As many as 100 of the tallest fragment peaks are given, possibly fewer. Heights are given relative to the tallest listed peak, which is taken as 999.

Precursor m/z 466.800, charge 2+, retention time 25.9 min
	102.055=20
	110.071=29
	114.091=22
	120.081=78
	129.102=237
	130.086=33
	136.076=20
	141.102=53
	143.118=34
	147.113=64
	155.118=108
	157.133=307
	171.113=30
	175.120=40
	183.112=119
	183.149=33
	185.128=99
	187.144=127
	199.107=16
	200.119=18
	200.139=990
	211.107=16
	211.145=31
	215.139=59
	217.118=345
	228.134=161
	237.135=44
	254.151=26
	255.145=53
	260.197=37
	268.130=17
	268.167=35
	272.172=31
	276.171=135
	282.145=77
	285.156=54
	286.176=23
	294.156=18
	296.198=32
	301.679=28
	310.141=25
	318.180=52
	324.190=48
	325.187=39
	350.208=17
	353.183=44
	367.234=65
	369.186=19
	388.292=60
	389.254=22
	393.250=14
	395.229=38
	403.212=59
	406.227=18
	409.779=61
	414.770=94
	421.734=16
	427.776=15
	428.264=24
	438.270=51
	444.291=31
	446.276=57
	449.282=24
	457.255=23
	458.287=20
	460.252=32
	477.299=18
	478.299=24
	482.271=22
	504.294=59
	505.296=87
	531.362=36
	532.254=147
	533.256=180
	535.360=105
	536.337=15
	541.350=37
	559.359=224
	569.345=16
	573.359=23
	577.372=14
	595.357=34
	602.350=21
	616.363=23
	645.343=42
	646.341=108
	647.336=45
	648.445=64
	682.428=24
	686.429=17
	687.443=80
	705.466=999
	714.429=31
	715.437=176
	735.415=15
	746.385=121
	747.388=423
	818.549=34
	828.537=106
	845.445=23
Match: NIGLFKIK, probability 0.99
Mods: none; Molecular formula: C45H77N11O10; Calculated mass: 931.5855 Da; Matched intensity: 39%; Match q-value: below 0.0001; Protein: Alanine--tRNA ligase (alaS, B2UKT4); Position in protein: 705-712
Ion assignments: {"imm F": 120.08, "y1-H2O": 129.10, "y1-NH3": 130.09, "y1": 147.11, "a2": 200.14, "b2-NH3": 211.11, "b2": 228.13, "y2": 260.20, "b3-NH3": 268.13, "b3": 285.16, "int(GLF)": 318.18, "y3": 388.29, "int(LFK)": 389.25, "y7++": 409.78, "int(GLFK)": 446.28, "p-NH3++": 458.29, "y4": 535.36, "y5": 648.45, "y6": 705.47, "y7": 818.55}
Probable second peptide in the scan: AITIEMPR, 2+, precursor 465.76. Ions: y1 175.12, b2 185.13, y2 272.17, b3 286.18, y3 403.21, y4 532.25, y5 645.34, y6 746.39

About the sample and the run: Taxonomy: Akkermansia muciniphila ATCC BAA-835. Sample conditions: strain: MucT (ATCC BAA-835); material: cells; medium: basal medium; treatment: vehicle control; time: 21 h. Digestion of the proteins employed trypsin. Measured on Orbitrap Exploris 480 (HCD).